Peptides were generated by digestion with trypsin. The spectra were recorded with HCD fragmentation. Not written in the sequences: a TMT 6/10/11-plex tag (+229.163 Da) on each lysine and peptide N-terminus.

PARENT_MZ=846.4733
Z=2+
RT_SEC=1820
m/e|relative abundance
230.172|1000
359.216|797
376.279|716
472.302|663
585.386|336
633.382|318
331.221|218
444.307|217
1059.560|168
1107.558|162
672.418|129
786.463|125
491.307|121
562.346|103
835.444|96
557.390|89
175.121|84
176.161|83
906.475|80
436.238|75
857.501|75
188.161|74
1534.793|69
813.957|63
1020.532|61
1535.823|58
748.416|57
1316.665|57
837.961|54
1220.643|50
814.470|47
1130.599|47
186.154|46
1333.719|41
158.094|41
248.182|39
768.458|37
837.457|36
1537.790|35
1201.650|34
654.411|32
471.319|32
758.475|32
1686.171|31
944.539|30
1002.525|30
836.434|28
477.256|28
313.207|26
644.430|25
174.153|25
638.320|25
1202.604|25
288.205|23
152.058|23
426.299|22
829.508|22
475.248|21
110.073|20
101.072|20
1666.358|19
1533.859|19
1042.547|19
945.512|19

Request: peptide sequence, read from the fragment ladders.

Precursor m/z = 846.4733, charge = 2+, neutral mass = 1690.932 Da.

Beginning at water plus a proton (19.018), read the y ions from the C-terminus:
y1 376.279: +357.261 = K(+229.16)
y2 491.307: +115.028 = D
y3 562.346: +71.039 = A
y4 633.382: +71.036 = A
y5 748.416: +115.034 = D
y6 835.444: +87.028 = S
y7 906.475: +71.031 = A
y8 1020.532: +114.057 = N
y9 1107.558: +87.026 = S
y10 1220.643: +113.085 = L/I
y11 1333.719: +113.076 = L/I
From the final y ion to the whole peptide (MH+): 358.22 = E with the terminal +229.16

From the N-terminus, the b series, with one proton (1.007) as its origin:
b1 359.216: +358.209 = E with the terminal +229.16
b2 472.302: +113.086 = L/I
b3 585.386: +113.084 = L/I
b4 672.418: +87.032 = S
b5 786.463: +114.045 = N
b6 857.501: +71.038 = A
b7 944.539: +87.038 = S
b8 1059.560: +115.021 = D
b9 1130.599: +71.039 = A
b? 1316.665: +186.066 = possibly W, or A + D, or E + G (order not shown)
Spacing between the final b ion and MH+ minus water: 357.26 = K(+229.16)

So the match is ELISNASDAADK, and its mass works out to 1690.914 Da. The steps do not tell L from I, so the letters chosen there are not shown by the ladders.

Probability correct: 99%
Explained peaks:
tag ion: 230.172
a1: 331.221
b1: 359.216
y1: 376.279
a2: 444.307
b2: 472.302
y2: 491.307
a3: 557.390
y3: 562.346
b3: 585.386
y4: 633.382
b4-H2O: 654.411
b4: 672.418
y5: 748.416
b5-H2O: 768.458
b5: 786.463
a6: 829.508
y6: 835.444
p-NH3++: 837.961
b6: 857.501
y7: 906.475
b7: 944.539
y8: 1020.532
b8: 1059.560
y9: 1107.558
b9: 1130.599
y10: 1220.643
b11: 1316.665
y11: 1333.719